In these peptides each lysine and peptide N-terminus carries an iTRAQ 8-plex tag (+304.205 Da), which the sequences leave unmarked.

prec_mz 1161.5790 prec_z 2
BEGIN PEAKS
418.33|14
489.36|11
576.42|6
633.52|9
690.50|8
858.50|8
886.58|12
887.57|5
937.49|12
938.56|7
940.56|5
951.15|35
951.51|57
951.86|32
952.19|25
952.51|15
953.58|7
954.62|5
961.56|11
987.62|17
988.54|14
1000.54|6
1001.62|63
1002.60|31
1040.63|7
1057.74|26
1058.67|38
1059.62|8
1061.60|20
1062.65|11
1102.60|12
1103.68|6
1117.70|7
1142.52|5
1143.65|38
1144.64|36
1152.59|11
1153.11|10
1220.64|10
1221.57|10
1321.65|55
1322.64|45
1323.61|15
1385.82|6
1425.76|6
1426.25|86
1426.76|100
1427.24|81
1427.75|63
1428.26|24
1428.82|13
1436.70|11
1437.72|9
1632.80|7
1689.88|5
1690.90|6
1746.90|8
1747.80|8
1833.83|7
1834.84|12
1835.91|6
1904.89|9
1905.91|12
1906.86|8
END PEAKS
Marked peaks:
418.33: b1
489.36: b2
576.42: b3
633.52: b4
690.50: b5
858.50: a7
886.58: b7
887.57: b7 M+1
937.49: y7
938.56: y7 M+1
1001.62: b8
1002.60: b8 M+1
1102.60: b9
1103.68: b9 M+1
1152.59: p-H2O 2+
1220.64: y10
1321.65: y11
1322.64: y11 M+1
1385.82: b12
1436.70: y12
1437.72: y12 M+1
1632.80: y14
1689.88: y15
1690.90: y15 M+1
1746.90: y16
1747.80: y16 M+1
1833.83: y17
1904.89: y18
1905.91: a16
First choice: LASGGPVDTGPEYQQEVDR
Estimated confidence: almost certain
Monoisotopic mass: 2321.1442 Da | Share of listed intensity explained: 32% | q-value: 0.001

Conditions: The sample is from Rattus norvegicus. Conditions of this sample: strain: Sprague Dawley; material: primary neonatal cardiomyocytes; treatment: anti-Flag immunoprecipitation; medium: DMEM/F12 with 10% fetal bovine serum; mixed conditions: 3 Flag-MEF2A transfected and 3 non-transfected control IPs. Digestion was done with trypsin. The instrument was Orbitrap Fusion, and the fragmentation method was CID. The fragment scans are low resolution (about ±0.5 m/z).